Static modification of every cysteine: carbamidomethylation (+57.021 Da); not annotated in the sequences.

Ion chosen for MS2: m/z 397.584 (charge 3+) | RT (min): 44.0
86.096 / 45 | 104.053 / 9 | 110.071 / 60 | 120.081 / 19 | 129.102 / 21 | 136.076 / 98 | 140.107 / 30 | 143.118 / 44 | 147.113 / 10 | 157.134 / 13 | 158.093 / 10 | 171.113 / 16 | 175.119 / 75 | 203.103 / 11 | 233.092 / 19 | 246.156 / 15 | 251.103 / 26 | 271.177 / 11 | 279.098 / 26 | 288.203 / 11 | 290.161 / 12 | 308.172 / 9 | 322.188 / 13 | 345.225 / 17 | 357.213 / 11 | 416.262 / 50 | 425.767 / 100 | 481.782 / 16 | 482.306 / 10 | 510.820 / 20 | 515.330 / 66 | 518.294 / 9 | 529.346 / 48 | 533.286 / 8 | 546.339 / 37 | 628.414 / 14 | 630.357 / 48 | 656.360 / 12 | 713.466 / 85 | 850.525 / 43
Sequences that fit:
#1 VAGIHK[Propionyl]K[Propionyl]VAR: 0.90
Molecular formula: C54H95N17O13
Monoisotopic mass: 1189.7295 Da
Explained intensity: 54%
Order not fixed by the main ion series: none
Identified fragments: 86.096 (imm. L/I) | 110.071 (imm. H) | 143.118 (a2+) | 158.093 (y1-NH3+) | 171.113 (b2+) | 175.119 (y1+) | 246.156 (y2+) | 308.172 (internal GIH) | 322.188 (internal HK[Propionyl]) | 345.225 (y3+) | 425.767 (y6++) | 482.306 (y7++) | 510.820 (y8++) | 529.346 (y4+) | 546.339 (y9++) | 713.466 (y5+) | 850.525 (y6+)

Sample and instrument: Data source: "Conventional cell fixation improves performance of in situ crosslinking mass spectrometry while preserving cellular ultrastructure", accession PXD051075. The study covers Escherichia coli and Homo sapiens. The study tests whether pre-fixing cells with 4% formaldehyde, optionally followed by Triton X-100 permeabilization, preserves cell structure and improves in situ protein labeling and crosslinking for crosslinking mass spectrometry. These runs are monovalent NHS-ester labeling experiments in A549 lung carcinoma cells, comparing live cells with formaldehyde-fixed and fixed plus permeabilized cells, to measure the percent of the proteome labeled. Recorded for this sample: strain: A549; material: cells; treatment: 4% formaldehyde fixation; dose: 1 mM labeling reagent; time: 30 min labeling; medium: Ham's F-12K with 10% FBS. The proteins were cleaved with trypsin. Run on Orbitrap Eclipse, fragmented with HCD.